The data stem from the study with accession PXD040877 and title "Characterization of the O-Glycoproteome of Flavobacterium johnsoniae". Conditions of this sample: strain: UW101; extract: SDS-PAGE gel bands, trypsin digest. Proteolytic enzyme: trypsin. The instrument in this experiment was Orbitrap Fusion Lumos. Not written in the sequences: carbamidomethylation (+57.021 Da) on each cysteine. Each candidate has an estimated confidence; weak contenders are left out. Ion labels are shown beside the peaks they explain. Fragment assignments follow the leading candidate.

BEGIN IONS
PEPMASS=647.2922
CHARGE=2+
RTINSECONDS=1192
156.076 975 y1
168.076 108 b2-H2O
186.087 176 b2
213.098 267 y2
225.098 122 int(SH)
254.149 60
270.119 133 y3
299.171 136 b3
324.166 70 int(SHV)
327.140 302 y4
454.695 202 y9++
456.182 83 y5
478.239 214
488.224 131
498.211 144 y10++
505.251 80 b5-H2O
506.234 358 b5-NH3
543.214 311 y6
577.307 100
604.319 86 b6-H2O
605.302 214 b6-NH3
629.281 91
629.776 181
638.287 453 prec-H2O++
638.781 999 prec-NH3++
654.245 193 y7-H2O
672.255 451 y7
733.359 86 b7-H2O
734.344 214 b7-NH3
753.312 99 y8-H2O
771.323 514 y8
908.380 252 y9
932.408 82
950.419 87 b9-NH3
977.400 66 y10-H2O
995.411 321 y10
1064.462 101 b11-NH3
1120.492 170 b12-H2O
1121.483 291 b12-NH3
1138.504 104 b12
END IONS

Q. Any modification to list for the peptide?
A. No, none.

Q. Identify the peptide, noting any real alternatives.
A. QGISHVESEGGGH
ID confidence: firm, 99%

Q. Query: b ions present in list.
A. b2, b3 and b12.

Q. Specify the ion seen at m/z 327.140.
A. The peak at m/z 327.140 is the ion y4, which here means the last 4 residues (GGGH), charge 1+.